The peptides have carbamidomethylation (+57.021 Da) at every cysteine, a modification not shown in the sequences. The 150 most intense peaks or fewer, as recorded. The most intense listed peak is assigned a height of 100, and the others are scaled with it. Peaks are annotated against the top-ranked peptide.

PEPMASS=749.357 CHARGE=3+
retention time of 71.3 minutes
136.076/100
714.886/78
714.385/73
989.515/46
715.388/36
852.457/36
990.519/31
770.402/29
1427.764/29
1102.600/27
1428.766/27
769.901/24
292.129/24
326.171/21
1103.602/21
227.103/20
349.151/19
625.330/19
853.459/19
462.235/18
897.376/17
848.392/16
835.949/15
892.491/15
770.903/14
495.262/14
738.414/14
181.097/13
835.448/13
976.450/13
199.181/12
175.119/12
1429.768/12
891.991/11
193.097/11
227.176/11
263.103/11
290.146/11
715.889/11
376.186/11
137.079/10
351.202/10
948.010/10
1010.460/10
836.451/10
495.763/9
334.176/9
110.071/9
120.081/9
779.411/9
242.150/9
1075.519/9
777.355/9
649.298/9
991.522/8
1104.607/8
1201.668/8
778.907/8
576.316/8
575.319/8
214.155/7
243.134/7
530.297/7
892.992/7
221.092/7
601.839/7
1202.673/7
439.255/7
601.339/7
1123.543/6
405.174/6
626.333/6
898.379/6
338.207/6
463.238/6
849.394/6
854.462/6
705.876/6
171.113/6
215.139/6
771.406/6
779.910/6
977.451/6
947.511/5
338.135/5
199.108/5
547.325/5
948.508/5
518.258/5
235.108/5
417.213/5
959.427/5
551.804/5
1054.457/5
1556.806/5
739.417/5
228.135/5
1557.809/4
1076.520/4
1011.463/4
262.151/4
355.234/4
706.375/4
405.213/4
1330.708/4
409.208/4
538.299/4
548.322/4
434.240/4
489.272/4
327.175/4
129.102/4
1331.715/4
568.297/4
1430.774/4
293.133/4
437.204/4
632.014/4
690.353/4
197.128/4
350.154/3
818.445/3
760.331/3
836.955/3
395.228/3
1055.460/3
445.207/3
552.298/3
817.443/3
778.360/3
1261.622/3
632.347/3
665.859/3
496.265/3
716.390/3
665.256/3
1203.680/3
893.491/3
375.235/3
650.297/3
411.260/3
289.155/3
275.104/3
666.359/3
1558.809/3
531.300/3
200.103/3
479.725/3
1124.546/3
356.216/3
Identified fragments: imm(F) (120.08), imm(Y) (136.08), imm(Y) isotope (137.08), y1 (175.12), y2 (290.15), b4 (405.17), y8-H2O²⁺ (479.73), y4 (518.26), y5 (649.30), y5 isotope (650.30), b6-NH3 (665.26), y6-NH3 (760.33), y6 (777.36), y6 isotope (778.36), y7 (848.39), y7 isotope (849.39), y8-NH3 (959.43), y8 (976.45), y8 isotope (977.45), b10-H2O (1054.46), b10-H2O isotope (1055.46), y9 (1075.52), y9 isotope (1076.52), y11 (1261.62)
Peptide: FGEAYNFGVSVVQAQMLDDR
Assignment confidence: 0.99
Modifications: none
Molecular formula: C99H148N26O32S
Calculated monoisotopic mass: 2245.0474 Da
Share of listed intensity explained: 17%
Backbone bonds with an ion: 10 of 19
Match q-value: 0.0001
Taxon: Dehalobacter restrictus
Measured neutral mass: 2245.049 Da
Order taken from the database: F1-A4, Y5-V9, S10-V11, L17-D18
Probable co-eluting peptide: LGYQLLEPEVLHNISYLSR (3+), giving b2 (171.11), y2 (262.15), b3 (334.18), y3 (375.24), b4 (462.24), y4 (538.30), b5 (575.32), y5 (625.33), y6 (738.41), b7 (817.44), y7 (852.46), y8 (989.52), y9 (1102.60), y10 (1201.67), y11 (1330.71), y12 (1427.76), y13 (1556.81)

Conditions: Derived from Dehalobacter restrictus. Cell-free extracts and soluble and membrane fractions from cultures grown on H2 with tetrachloroethene were analysed by discovery shotgun proteomics. These runs guided peptide selection for a targeted, heavy-peptide quantification. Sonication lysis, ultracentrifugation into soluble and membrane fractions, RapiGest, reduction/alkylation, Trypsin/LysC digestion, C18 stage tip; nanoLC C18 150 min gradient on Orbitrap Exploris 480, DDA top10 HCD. The protease here was trypsin. How were the spectra acquired? On Orbitrap Exploris 480, using HCD.